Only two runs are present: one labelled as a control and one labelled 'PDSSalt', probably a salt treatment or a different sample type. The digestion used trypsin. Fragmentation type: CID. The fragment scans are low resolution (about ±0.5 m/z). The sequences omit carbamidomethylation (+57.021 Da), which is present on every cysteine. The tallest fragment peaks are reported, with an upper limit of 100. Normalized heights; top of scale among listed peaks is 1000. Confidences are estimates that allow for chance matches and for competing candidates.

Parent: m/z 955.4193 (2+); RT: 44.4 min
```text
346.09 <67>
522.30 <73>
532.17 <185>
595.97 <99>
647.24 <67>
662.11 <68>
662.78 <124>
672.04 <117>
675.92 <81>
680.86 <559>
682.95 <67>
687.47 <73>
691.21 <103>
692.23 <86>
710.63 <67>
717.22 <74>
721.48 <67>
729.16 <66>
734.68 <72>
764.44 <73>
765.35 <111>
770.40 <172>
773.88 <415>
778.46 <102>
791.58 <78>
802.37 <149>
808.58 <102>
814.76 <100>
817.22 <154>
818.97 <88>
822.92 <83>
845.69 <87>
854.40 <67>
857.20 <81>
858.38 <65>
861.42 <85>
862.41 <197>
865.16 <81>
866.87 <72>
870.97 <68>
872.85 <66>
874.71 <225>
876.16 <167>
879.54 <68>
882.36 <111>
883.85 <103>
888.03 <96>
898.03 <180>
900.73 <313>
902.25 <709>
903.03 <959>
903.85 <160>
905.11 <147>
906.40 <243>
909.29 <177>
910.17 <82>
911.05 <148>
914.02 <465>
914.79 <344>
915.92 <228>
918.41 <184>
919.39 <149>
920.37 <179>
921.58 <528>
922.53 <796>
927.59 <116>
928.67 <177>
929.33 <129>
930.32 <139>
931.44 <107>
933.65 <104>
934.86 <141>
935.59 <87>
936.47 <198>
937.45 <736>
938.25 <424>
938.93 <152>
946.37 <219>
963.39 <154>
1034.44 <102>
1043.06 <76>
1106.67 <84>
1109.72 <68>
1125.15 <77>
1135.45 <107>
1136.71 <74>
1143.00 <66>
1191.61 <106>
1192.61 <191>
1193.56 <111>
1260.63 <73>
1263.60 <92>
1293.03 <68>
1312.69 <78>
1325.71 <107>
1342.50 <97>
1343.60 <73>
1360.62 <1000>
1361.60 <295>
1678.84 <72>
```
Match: FESWPAGTATGNSGAEDGR
Match confidence: very high
Modifications: none | Elemental formula: C80H116N24O31 | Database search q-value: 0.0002 | Precursor neutral mass: 1908.824 Da
Interpreted peaks:
y7+	691.21
y9+	862.41
y10+	963.39
y11+	1034.44
y12+	1135.45
y13+	1192.61
y14+	1263.60
y15+	1360.62
y15++	680.86
y16++	773.88
b5+	647.24
b17+	1678.84
b3-H2O+	346.09
b4-H2O+	532.17
b9-H2O+	929.33
a4+	522.30
y13+ isotope	1193.56
y15+ isotope	1361.60